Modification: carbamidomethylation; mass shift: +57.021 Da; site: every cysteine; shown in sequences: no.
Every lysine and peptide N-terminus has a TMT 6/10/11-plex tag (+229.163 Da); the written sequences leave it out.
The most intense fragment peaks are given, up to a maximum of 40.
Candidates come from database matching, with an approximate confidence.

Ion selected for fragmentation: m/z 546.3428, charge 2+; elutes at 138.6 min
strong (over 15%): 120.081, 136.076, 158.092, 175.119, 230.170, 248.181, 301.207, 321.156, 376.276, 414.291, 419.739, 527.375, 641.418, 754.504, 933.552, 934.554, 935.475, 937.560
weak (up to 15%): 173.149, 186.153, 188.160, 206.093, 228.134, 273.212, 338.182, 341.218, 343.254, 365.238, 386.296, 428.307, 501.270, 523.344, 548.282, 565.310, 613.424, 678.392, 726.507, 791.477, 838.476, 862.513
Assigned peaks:
imm Y	136.076
y1-NH3	158.092
y1	175.119
internal-LN	228.134
whole tag	230.170
a1	273.212
b1	301.207
y2-NH3	321.156
y2	338.182
internal-LLN	341.218
a2	386.296
b2	414.291
b3	527.375
y4-NH3	548.282
y4	565.310
a4	613.424
b4	641.418
y5	678.392
a5	726.507
b5	754.504
y6	791.477
Possible identities:
- ALLNIYR (0.99)
Mods: only the fixed ones; Formula: C48[13C]4H87N12[15N]O12; Theoretical neutral mass: 1090.6702 Da; Mass error: +0.8 ppm; Share of listed intensity explained: 63%; Bonds covered: 6 of 6; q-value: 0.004; Source protein: Splicing factor U2AF 35 kDa subunit (U2AF1, Q01081); Observed mass: 1090.671 Da; Specificity: one end was not made by the enzyme

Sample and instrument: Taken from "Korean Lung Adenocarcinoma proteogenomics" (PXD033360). Sample species: Homo sapiens. The protease used was trypsin. Spectra from Q Exactive, fragmentation method HCD.